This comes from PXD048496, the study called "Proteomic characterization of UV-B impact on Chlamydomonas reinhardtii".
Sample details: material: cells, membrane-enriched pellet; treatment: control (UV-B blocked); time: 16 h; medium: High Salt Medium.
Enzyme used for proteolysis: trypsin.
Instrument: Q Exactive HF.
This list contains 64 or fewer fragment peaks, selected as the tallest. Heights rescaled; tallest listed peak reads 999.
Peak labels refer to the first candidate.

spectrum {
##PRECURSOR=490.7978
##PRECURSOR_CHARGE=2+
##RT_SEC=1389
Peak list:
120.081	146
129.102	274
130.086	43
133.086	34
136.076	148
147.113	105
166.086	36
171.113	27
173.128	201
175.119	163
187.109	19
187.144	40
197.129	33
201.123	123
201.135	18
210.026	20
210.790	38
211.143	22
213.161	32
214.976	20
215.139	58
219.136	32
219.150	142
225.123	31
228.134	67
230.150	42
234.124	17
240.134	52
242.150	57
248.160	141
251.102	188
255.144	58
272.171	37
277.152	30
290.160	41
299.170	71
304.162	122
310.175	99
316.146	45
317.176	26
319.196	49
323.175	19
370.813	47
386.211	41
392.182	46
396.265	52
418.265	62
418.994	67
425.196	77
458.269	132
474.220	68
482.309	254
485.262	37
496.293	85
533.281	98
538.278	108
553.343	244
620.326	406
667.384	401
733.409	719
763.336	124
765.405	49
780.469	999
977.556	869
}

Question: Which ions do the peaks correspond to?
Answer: {"175.119": "y1", "272.171": "y2", "482.309": "y4", "553.343": "y5", "667.384": "y6", "780.469": "y7", "201.123": "b2", "255.144": "y2-NH3", "173.128": "a2", "299.170": "int LNA"}

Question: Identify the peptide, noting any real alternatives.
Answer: TVLNAPLPR [0.99]

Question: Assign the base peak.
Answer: Ion y7 is the peak at m/z 780.469: the last 7 residues (LNAPLPR), charge 1+.

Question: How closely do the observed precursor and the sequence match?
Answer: Calculated m/z: 490.7980; error: -0.4 ppm.